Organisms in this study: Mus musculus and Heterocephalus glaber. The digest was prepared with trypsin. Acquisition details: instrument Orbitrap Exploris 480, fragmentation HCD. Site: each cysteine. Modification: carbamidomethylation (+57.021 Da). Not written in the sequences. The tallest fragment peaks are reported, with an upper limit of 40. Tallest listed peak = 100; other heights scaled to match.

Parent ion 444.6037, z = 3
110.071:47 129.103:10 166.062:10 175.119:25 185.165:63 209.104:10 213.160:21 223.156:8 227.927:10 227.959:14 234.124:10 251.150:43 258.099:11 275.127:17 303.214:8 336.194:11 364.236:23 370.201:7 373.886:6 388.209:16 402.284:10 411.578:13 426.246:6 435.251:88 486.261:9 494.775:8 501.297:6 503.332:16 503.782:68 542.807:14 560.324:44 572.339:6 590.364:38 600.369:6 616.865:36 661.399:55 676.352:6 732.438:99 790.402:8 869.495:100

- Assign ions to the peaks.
  y1 +R at 175.119, y2 +K at 303.214, y3 +V at 402.284, y4 +T at 503.332, y5 +S at 590.364, y6 +A at 661.399, y7 +A at 732.438, y8 +H at 869.495, y8++ at 435.251, y9++ +H at 503.782, y10++ +L at 560.324, y10+++ at 373.886, y11++ +L at 616.865, y11+++ at 411.578, b2 +VL at 213.160, y8-H2O++ at 426.246, y9-H2O++ at 494.775, a2 at 185.165, internal HA at 209.104, internal LH-CO at 223.156, internal LH at 251.150, internal HH at 275.127, internal LLH at 364.236, internal LHH at 388.209, internal LLHH at 501.297, immonium H at 110.071

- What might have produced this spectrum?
  VLLHHAASTVKR
Probability: 99%